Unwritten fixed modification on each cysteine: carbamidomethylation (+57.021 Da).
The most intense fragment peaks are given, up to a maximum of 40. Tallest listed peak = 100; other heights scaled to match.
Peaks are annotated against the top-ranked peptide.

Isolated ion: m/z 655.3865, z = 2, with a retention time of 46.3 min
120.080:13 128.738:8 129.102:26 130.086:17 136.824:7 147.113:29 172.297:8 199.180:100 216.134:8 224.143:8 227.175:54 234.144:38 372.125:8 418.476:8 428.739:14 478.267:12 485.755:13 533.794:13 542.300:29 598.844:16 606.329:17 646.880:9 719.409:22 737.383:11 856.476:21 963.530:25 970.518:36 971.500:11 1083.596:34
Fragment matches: y1-H2O+ (129.102), y1-NH3+ (130.086), y1+ (147.113), a2+ (199.180), y2-H2O+ (216.134), b2+ (227.175), y2+ (234.144), y7++ (428.739), y4+ (478.267), y8++ (485.755), y9-NH3++ (533.794), y9++ (542.300), y10++ (598.844), y5+ (606.329), precursor-NH3++ (646.880), y6+ (719.409), y7+ (856.476), b8+ (963.530), y8+ (970.518), y9+ (1083.596)
Best candidate: IIINHIQMLSK
Confidence: 0.99
Not ruled out: nothing close
Error: -0.3 ppm | Cleavages seen: 10 of 10 | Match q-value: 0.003 | Protein's organism: Caenorhabditis elegans | Neutral mass: 1308.758 Da | Peptide ends: one end was not made by the enzyme | Residues the ladder does not order: none

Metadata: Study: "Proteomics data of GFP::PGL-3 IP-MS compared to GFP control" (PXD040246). This one is from Caenorhabditis elegans. Enzymatic digestion was performed using trypsin. Data were collected with HCD fragmentation on Orbitrap Exploris 480.